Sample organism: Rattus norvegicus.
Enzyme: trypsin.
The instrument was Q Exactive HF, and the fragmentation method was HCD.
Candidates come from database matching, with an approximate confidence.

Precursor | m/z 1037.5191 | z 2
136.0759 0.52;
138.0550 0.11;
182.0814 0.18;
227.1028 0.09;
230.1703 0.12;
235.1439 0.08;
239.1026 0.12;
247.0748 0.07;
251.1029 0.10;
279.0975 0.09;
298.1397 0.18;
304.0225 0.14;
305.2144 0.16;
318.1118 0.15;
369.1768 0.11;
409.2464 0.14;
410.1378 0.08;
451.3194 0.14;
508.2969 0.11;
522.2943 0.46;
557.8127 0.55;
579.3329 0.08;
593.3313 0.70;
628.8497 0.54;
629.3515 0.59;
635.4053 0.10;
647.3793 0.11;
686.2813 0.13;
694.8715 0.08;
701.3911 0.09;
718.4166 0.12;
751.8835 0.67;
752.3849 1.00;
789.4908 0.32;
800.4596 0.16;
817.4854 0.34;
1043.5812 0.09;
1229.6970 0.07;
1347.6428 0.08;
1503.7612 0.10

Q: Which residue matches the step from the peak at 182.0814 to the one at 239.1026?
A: The separation is 57.0212, consistent with glycine (G) at residue mass 57.0215.

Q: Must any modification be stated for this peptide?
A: Yes, modified as follows: a TMTpro tag on the N-terminus.

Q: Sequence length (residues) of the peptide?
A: Peptide length = 17 residues.

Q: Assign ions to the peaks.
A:
y1 182.0814
y2 239.1026
b3 647.3793
b4 718.4166
b5 817.4854
b7 1043.5812
b8++ 557.8127
b9++ 593.3313
b10++ 628.8497
b12++ 751.8835
b4-NH3 701.3911
b5-NH3 800.4596
a5 789.4908
internal PE 227.1028
internal MD 247.0748
internal DY-CO 251.1029
internal DY 279.0975
internal PEA 298.1397
internal AMD 318.1118
internal PEAA 369.1768
internal MDY 410.1378
imm(Y) 136.0759
cleaved tag 305.2144
b10++ iso1 629.3515
b12++ iso1 752.3849

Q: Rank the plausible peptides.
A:
1. [+304.2071]-RGEAVPEAAAMDYVAGY 99%

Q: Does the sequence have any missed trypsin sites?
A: 1 left uncut: after R1.

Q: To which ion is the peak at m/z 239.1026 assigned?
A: For m/z 239.1026, the assignment is y2: the last 2 residues (GY), charge 1+.

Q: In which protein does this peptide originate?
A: Oxaloacetate tautomerase FAHD1, mitochondrial (Fahd1, Q6AYQ8), residues 78 to 94.